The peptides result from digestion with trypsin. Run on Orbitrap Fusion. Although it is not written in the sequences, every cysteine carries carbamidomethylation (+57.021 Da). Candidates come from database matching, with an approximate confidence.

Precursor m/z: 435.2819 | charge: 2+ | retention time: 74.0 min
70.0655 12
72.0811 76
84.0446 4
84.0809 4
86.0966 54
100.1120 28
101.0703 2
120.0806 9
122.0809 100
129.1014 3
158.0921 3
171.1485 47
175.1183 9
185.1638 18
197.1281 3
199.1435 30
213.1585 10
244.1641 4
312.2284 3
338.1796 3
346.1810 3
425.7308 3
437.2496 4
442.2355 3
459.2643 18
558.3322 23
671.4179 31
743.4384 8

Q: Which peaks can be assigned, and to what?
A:
175.12  y1 +R
346.18  y3 +NG
459.26  y4 +L
558.33  y5 +V
671.42  y6 +I
199.14  b2 +VV
312.23  b3 +I
158.09  y1-NH3
442.24  y4-NH3
171.15  a2
185.16  internal VI-CO
213.16  internal VI
72.08  Imm-V
86.10  Imm-L/I

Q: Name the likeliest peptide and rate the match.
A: VVIVLNGR
Certainty: fairly confident, 95%
Other candidates: none

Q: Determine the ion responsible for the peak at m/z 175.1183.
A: The peak at m/z 175.1183 is assigned to y1, which represents the last residue (R), charge 1+.

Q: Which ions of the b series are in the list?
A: b2 and b3.